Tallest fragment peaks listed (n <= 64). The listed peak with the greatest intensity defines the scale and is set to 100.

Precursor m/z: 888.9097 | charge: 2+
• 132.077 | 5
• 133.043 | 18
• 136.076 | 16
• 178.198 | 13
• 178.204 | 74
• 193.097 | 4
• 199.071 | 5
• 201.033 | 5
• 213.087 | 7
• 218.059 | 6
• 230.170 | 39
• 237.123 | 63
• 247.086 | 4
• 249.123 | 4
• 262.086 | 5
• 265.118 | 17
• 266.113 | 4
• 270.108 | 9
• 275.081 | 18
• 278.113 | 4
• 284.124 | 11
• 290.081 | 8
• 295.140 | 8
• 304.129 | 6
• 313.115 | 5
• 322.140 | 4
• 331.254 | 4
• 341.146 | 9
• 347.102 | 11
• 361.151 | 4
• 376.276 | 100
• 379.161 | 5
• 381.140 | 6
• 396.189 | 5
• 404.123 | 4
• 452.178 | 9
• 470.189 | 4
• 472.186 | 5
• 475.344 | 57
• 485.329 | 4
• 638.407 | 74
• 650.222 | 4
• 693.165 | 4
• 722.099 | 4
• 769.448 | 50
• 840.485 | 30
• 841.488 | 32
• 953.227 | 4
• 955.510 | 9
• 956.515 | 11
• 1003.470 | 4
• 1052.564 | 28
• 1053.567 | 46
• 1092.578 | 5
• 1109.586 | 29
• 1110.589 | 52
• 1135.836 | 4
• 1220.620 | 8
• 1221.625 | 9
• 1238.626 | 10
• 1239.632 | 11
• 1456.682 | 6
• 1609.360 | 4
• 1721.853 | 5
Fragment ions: 376.276 is y1 +K[+229.1629] | 475.344 is y2 +V | 638.407 is y3 +Y | 769.448 is y4 +M | 840.485 is y5 +A | 955.510 is y6 +D | 1052.564 is y7 +P | 1109.586 is y8 +G | 1238.626 is y9 +E | 265.118 is b2 +TY | 322.140 is b3 +G | 379.161 is b4 +G | 1220.620 is y9-H2O | 304.129 is b3-H2O | 361.151 is b4-H2O | 650.222 is b6-H2O | 237.123 is a2 | 213.087 is internal-PD | 218.059 is internal-GC[+57.0215] | 262.086 is internal-C[+57.0215]E-CO | 266.113 is internal-EGP-H2O | 270.108 is internal-GPD | 275.081 is internal-GGC[+57.0215] | 278.113 is internal-YGG | 284.124 is internal-EGP | 290.081 is internal-C[+57.0215]E | 341.146 is internal-GPDA | 347.102 is internal-GC[+57.0215]E | 404.123 is internal-GGC[+57.0215]E | 133.043 is imm(C(cam)) | 136.076 is imm(Y) | 230.170 is tag ion | 841.488 is y5 isotope | 1221.625 is y9-H2O isotope | 1239.632 is y9 isotope
Proposed peptides: {"TYGGC[+57.0215]EGPDAMYVK[+229.1629]": 0.99}
Mods: carbamidomethylation on C5 and a TMT 6/10/11-plex tag on K14
Molecular formula: C74[13C]4H118N17[15N]O25S2
Intensity explained: 70%
Bond coverage: 12 of 13
From protein: Elongin-C (Eloc, P83940)
Stretches of unproven order: T1-Y2

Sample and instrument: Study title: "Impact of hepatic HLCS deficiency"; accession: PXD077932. Taxon: Mus musculus. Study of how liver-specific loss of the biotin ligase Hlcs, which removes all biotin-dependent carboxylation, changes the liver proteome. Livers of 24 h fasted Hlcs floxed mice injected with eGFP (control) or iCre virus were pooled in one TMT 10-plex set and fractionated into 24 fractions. Sample details: run type: fraction series; material: liver; genotype: Hlcs floxed; time: 24 h fasted; tmt mix: eGFP-injected control and iCre-injected Hlcs liver knockout; fraction: 12. Digested with trypsin. Acquisition: HCD on Orbitrap Fusion Lumos.